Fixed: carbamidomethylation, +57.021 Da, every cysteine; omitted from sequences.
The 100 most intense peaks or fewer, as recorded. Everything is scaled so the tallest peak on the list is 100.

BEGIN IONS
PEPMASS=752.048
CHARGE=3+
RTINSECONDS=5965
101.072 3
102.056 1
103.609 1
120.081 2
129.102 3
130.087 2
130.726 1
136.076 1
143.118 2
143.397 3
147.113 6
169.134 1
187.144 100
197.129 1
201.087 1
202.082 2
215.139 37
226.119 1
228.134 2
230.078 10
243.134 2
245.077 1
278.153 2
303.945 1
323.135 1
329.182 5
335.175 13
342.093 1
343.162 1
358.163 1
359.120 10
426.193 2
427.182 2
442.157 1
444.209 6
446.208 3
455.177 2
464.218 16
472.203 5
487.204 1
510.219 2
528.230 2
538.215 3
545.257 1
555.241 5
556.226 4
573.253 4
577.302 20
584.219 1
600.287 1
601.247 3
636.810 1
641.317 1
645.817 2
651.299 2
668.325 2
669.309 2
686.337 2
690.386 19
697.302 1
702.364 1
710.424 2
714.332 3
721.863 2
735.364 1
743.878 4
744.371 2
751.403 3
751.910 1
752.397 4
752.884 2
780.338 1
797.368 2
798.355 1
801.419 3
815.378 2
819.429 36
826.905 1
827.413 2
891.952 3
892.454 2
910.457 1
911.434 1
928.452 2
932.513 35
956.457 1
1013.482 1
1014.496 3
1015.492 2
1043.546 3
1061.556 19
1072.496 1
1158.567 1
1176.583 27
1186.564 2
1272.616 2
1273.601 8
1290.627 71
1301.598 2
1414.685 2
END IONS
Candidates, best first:
1) EAASILQELQVETYGSMEKK	60%
2) none of these	40%
Matched peaks: 101.072 imm(Q); 102.056 a1; 129.102 y1-H2O; 130.087 y1-NH3; 136.076 imm(Y); 147.113 y1; 201.087 b2; 528.230 y9-NH3²⁺; 641.317 y11-H2O²⁺; 826.905 y14-NH3²⁺; 891.952 y15²⁺; 892.454 y15²⁺ 13C; 1072.496 y9
Probable second peptide in the scan: TLNDELEIIEGMK (2+), giving 215.139 b2; 278.153 y2; 329.182 b3; 335.175 y3; 444.209 b4; 464.218 y4; 573.253 b5; 577.302 y5; 686.337 b6; 690.386 y6; 815.378 b7; 819.429 y7; 932.513 y8; 1061.556 y9; 1176.583 y10; 1290.627 y11

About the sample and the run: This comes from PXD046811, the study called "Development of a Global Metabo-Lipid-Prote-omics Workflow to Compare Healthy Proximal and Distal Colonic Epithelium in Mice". The analysed material came from Mus musculus. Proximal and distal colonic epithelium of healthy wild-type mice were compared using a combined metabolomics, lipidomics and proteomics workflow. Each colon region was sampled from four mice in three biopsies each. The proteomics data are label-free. Sample conditions: genotype: wild type; health: healthy. Proteolytic enzyme: trypsin. Acquisition details: instrument Q Exactive HF-X, fragmentation HCD.